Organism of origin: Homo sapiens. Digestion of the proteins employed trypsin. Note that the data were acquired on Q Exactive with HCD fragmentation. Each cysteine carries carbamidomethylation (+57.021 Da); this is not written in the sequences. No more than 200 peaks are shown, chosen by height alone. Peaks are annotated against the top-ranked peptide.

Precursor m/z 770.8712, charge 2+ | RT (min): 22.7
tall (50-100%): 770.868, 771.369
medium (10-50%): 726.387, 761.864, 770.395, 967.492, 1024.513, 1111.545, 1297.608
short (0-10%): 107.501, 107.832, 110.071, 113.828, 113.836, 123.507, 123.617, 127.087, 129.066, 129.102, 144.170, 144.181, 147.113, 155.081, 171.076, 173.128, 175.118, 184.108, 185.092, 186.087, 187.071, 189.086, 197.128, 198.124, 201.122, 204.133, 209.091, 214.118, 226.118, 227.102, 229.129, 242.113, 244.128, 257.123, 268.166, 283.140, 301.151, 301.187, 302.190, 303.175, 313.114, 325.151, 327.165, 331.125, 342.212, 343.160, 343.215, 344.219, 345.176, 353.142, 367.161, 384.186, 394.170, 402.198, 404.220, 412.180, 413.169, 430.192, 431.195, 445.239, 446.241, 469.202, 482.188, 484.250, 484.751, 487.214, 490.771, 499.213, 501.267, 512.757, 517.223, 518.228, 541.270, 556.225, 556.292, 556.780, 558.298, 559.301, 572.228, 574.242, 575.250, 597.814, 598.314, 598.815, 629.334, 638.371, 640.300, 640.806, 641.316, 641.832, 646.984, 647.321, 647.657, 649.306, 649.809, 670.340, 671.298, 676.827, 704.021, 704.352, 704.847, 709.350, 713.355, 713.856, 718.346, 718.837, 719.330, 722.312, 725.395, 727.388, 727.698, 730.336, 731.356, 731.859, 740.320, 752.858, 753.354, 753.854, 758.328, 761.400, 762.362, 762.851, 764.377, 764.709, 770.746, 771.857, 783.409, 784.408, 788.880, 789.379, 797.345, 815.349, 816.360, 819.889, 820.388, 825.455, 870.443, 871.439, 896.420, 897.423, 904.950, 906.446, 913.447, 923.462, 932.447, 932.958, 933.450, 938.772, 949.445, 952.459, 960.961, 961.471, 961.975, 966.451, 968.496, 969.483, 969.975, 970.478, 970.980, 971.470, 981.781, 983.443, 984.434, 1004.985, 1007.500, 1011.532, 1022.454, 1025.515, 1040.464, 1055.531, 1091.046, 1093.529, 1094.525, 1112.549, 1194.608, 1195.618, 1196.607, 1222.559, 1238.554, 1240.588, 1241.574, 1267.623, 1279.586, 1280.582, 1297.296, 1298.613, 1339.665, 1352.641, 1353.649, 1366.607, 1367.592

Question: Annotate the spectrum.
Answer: {"175.118": "y1", "303.175": "y3", "404.220": "y4", "558.298": "y6", "629.334": "y7", "726.387": "y8", "783.409": "y9", "870.443": "y10", "967.492": "y11", "484.250": "y11^2+", "1024.513": "y12", "512.757": "y12^2+", "1111.545": "y13", "1240.588": "y14", "1297.608": "y15", "649.306": "y15^2+", "713.355": "y16^2+", "244.128": "b2", "301.151": "b3", "430.192": "b4", "517.223": "b5", "574.242": "b6", "671.298": "b7", "758.328": "b8", "815.349": "b9", "983.443": "b11", "1040.464": "b12", "1238.554": "b14", "1366.607": "b16", "229.129": "y2-NH3", "541.270": "y6-NH3", "1093.529": "y13-H2O", "1280.582": "y15-NH3", "640.300": "y15-H2O^2+", "704.352": "y16-H2O^2+", "226.118": "b2-H2O", "227.102": "b2-NH3", "283.140": "b3-H2O", "412.180": "b4-H2O", "413.169": "b4-NH3", "499.213": "b5-H2O", "740.320": "b8-H2O", "797.345": "b9-H2O", "1022.454": "b12-H2O", "402.198": "a4", "730.336": "a8", "761.864": "precursor-H2O^2+", "770.868": "precursor^2+", "127.087": "int. GP-CO", "129.066": "int. AG", "155.081": "int. GP", "185.092": "int. PS", "187.071": "int. GE", "242.113": "int. SGP", "327.165": "int. AGPT", "331.125": "int. GESG", "431.195": "b4 M+1", "484.751": "y11^2+ M+1", "518.228": "b5 M+1", "559.301": "y6 M+1", "575.250": "b6 M+1", "640.806": "y15-H2O^2+ M+1", "649.809": "y15^2+ M+1", "713.856": "y16^2+ M+1", "727.388": "y8 M+1", "762.362": "precursor-H2O^2+ M+1", "771.369": "precursor^2+ M+1", "784.408": "y9 M+1", "816.360": "b9 M+1", "871.439": "y10 M+1", "968.496": "y11 M+1", "1025.515": "y12 M+1", "1094.525": "y13-H2O M+1", "1112.549": "y13 M+1", "1298.613": "y15 M+1"}

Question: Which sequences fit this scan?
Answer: DKGESGPSGPAGPTGAR [confident]

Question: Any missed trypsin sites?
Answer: 1, C-terminal to K2.

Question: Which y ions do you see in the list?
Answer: y1, y3, y4, y6, y7, y8, y9, y10, y11, y12, y13, y14, y15 and y16.

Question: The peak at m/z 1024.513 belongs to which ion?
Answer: The signal at m/z 1024.513 is annotated y12: the last 12 residues (GPSGPAGPTGAR), charge 1+.